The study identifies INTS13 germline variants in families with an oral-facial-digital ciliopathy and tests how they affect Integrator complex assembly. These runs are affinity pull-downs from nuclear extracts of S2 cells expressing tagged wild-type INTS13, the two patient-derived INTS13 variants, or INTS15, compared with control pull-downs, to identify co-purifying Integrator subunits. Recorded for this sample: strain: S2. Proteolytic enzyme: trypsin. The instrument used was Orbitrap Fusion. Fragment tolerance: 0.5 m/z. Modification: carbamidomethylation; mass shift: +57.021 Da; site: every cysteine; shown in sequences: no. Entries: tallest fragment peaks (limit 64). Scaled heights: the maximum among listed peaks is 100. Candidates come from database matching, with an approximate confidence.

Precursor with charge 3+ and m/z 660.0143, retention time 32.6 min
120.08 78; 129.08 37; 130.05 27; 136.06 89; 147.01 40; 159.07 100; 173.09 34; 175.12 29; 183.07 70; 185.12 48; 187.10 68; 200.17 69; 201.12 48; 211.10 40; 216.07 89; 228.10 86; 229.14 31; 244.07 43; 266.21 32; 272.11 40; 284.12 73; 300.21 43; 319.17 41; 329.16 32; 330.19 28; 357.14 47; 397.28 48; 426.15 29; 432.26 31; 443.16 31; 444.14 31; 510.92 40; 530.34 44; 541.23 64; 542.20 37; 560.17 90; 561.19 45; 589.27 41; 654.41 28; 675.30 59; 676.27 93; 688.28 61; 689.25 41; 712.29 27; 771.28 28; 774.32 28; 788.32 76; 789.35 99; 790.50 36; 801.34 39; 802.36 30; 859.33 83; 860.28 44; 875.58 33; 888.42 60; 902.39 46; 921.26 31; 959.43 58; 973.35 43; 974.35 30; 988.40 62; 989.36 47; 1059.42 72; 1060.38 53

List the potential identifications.
INTNLYSLAEALDYLHK - 0.99

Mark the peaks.
  136.06 imm Y
  147.01 y1
  228.10 b2
  284.12 y2
  329.16 b3
  397.28 y3
  426.15 b4-NH3
  443.16 b4
  530.34 y9 2+
  560.17 y4
  675.30 y5
  712.29 y12 2+
  771.28 y6-NH3
  788.32 y6
  859.33 y7
  860.28 y7 iso1
  988.40 y8
  989.36 y8 iso1
  1059.42 y9
  1060.38 y9 iso1

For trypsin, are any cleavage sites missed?
Zero missed sites.